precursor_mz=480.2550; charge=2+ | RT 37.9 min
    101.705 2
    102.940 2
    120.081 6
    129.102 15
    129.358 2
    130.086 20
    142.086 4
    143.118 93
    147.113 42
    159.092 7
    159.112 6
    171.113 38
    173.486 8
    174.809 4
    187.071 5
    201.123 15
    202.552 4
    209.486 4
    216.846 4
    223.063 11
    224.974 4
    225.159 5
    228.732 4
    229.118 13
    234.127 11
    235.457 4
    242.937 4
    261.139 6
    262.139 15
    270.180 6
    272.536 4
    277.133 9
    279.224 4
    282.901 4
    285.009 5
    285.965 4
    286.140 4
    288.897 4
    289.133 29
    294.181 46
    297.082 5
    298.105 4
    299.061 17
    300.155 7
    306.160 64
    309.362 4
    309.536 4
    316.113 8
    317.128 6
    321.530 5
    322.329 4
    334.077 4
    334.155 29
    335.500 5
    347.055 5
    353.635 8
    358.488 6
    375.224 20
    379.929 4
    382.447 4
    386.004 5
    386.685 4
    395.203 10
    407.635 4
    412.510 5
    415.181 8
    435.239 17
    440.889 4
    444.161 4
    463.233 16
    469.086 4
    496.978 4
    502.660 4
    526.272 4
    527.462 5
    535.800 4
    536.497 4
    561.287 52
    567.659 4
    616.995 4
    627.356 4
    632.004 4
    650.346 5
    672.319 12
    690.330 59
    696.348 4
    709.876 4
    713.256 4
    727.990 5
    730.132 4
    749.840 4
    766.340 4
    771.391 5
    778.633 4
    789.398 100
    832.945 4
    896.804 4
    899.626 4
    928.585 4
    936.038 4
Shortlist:
1. AVVEGELDK	99%
PTMs: none
Chemical formula: C41H70N10O16
Error: -1.7 ppm
Matched intensity: 50%
Bonds covered: 6 of 8
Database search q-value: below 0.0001
Source protein: 14-3-3-like protein (erb14, Q7X7A7)
Residues: 92-100
Taxon: Chlamydomonas reinhardtii
Observed mass: 958.495 Da
Fragment assignments:
129.102  y1-18
130.086  y1-17
143.118  a2
147.113  y1
171.113  b2
187.071  internal-EG
201.123  internal-VE-28
229.118  internal-VE
262.139  y2
270.180  b3
286.140  internal-VEG
298.105  internal-EGE-18
300.155  internal-GEL
316.113  internal-EGE
375.224  y3
386.685  y7-17^2+
395.203  y7^2+
415.181  internal-VEGE
561.287  y5
672.319  y6-18
690.330  y6
771.391  y7-18
789.398  y7

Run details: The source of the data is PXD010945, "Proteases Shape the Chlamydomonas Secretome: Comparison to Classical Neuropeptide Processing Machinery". Species of origin: Chlamydomonas reinhardtii. The sample: material: soluble secretome of mating gametes; extract: SDS-PAGE gel slice, tryptic digest. The digest was prepared with trypsin. Acquired on Orbitrap Fusion.